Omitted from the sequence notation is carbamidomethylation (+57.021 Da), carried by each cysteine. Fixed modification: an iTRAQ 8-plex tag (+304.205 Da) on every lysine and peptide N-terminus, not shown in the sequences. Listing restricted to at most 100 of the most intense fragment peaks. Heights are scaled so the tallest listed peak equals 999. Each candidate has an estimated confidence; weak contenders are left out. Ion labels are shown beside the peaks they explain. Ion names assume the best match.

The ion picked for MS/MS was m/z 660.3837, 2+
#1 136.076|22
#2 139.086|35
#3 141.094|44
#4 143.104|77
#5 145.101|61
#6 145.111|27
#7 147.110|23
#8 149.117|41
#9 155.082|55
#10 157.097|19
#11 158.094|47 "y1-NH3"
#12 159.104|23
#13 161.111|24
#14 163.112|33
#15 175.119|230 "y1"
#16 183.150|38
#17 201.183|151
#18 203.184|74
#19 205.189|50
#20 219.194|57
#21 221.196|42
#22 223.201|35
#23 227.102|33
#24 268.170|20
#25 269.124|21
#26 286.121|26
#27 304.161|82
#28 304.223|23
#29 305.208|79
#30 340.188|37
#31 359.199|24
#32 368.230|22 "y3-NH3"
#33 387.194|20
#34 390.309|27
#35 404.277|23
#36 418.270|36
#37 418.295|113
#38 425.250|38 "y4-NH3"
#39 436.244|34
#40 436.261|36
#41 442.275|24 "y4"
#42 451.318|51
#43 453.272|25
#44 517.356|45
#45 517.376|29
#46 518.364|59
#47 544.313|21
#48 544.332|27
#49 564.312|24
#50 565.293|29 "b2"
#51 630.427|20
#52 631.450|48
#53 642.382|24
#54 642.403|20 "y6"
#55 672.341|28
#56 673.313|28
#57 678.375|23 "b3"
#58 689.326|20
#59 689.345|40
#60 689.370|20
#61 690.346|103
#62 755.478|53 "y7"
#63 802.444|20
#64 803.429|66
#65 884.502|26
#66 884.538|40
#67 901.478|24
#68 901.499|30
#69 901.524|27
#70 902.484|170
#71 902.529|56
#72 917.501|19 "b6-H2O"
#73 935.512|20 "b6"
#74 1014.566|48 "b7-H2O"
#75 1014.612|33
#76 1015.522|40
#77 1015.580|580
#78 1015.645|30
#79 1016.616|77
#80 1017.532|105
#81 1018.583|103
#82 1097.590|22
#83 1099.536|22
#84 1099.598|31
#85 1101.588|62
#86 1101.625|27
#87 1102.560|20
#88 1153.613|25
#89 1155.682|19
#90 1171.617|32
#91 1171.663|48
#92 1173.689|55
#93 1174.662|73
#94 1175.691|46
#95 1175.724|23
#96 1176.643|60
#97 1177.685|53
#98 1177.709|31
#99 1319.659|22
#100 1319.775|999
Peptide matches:
1. MELSLGPIR (90%)
Mods: only the fixed ones | Molecular formula: C51[13C]7H102N15[15N]O16S | Theoretical neutral mass: 1318.7586 Da | Precursor error: -4.3 ppm | Explained intensity: 10% | Cleavages seen: 5 of 8 | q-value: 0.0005 | Taxon: Felis catus | Stretches of unproven order: M1-E2, S4-L5, P7-I8

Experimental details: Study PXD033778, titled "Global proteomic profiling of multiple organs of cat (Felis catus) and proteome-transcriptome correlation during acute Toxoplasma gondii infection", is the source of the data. The analysed material came from Felis catus. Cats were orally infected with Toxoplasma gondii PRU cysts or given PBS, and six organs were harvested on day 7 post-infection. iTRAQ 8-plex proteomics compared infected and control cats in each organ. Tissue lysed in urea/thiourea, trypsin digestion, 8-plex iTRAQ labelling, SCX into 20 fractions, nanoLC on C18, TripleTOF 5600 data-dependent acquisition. The sample: time: 7 days post-infection. Enzyme used for proteolysis: trypsin. MS/MS acquired on TripleTOF 5600.